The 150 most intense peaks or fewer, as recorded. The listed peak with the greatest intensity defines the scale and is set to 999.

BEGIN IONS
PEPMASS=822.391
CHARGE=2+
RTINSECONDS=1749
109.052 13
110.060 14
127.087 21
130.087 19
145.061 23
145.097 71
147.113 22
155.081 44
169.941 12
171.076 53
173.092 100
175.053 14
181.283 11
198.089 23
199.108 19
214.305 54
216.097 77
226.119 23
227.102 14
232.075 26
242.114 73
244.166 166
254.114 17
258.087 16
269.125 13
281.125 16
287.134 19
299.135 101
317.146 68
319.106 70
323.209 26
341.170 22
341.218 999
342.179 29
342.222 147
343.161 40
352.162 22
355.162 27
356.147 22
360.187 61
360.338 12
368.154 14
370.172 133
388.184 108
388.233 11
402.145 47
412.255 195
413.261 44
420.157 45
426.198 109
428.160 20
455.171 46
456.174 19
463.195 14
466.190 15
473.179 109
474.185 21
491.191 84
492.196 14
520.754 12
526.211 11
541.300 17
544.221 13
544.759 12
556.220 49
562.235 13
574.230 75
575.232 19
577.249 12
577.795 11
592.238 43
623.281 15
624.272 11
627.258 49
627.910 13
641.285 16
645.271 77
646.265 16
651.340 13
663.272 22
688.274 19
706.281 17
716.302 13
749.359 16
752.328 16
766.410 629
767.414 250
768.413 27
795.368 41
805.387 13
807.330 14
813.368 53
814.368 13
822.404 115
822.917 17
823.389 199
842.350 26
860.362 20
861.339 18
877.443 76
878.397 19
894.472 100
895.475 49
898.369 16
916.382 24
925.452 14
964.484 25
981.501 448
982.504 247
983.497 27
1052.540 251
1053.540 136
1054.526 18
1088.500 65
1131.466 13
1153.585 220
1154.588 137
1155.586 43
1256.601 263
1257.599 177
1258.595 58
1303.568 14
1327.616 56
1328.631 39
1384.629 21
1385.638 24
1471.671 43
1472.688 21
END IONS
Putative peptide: ATSGACTASQPQEAPPK 0.99
Modified residues: none
Theoretical neutral mass: 1642.7621 Da
Explained intensity: 79%
Backbone bonds with an ion: 13 of 16
Source protein: Putative lipid scramblase CLPTM1 (Clptm1, Q8VBZ3)
Residues: 640-656
Fragment matches: 341.218 = y3, 766.410 = y7, 981.501 = y9, 1256.601 = y12, 1052.540 = y10, 767.414 = y7 isotope, 982.504 = y9 isotope, 1153.585 = y11, 412.255 = y4, 1257.599 = y12 isotope, 244.166 = y2, 342.222 = y3 isotope, 1154.588 = y11 isotope, 1053.540 = y10 isotope, 370.172 = b5-18, 426.198 = int(PQEA), 473.179 = b6-18, 388.184 = b5, 299.135 = b4-18, 894.472 = y8, 173.092 = b2, 491.191 = b6, 216.097 = int(SQ), 645.271 = b8-18, 877.443 = y8-17, 574.230 = b7-18, 242.114 = b3-18, 145.097 = a2, 319.106 = int(SGAC), 317.146 = b4, 360.187 = a5, 1258.595 = y12 2nd isotope, 1327.616 = y13, 895.475 = y8 isotope, 413.261 = y4 isotope, 155.081 = b2-18, 592.238 = b7, 1155.586 = y11 2nd isotope, 1471.671 = y15, 1328.631 = y13 isotope, 768.413 = y7 2nd isotope, 355.162 = int(PQE), 232.075 = int(GAC), 323.209 = y3-18, 964.484 = y9-17, 145.061 = int(SG), 226.119 = int(QP), 198.089 = int(SQ-18), 663.272 = b8, 147.113 = y1, 474.185 = b6-18 isotope, 860.362 = b10-18, 287.134 = int(ASQ), 130.087 = y1-17, 575.232 = b7-18 isotope, 861.339 = b10-17, 541.300 = y5, 463.195 = a6, 1303.568 = b14, 175.053 = int(AC), 492.196 = b6 isotope, 651.340 = y6-18, 269.125 = int(ASQ-18)

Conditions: The sample material stems from Mus musculus. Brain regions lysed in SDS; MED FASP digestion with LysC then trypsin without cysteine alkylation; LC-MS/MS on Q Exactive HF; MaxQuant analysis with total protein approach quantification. Proteins were proteolysed with trypsin. Fragmentation: HCD; instrument: Q Exactive HF.